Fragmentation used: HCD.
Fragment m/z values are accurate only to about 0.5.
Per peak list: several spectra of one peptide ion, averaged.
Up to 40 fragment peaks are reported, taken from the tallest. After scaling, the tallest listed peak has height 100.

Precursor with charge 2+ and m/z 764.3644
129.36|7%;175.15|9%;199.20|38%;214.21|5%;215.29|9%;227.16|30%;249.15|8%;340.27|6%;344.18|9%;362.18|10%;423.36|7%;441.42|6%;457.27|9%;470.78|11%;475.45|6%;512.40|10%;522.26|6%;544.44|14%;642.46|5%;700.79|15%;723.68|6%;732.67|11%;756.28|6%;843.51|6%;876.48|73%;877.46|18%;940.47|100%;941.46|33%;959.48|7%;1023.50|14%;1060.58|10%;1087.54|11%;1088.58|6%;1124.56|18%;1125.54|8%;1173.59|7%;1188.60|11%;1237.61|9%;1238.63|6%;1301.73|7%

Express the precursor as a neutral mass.
From (m/z − 1.00728) × 2 we get 1526.714 Da.

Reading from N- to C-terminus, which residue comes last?
It is arginine (R).

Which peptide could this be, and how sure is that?
LILTM[Oxidation]PSSM[Oxidation]SMER, probability 85% / LILTM[Oxidation]PSSMSM[Oxidation]ER, probability 10%
Localization is not certain.

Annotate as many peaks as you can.
175.15 y1 +R | 522.26 y4 +SME | 756.28 y6 +SM[Oxidation] | 843.51 y7 +S | 940.47 y8 +P | 470.78 y8++ | 1087.54 y9 +M[Oxidation] | 544.44 y9++ | 1188.60 y10 +T | 1301.73 y11 +L | 227.16 b2 +LI | 340.27 b3 +L | 441.42 b4 +T | 642.46 y11-H2O++ | 423.36 b4-H2O | 199.20 a2 | 941.46 y8 iso1 | 1088.58 y9 iso1

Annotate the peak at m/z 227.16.
m/z: 227.16 | Ion: b2 | Description: the first 2 residues (LI), charge 1+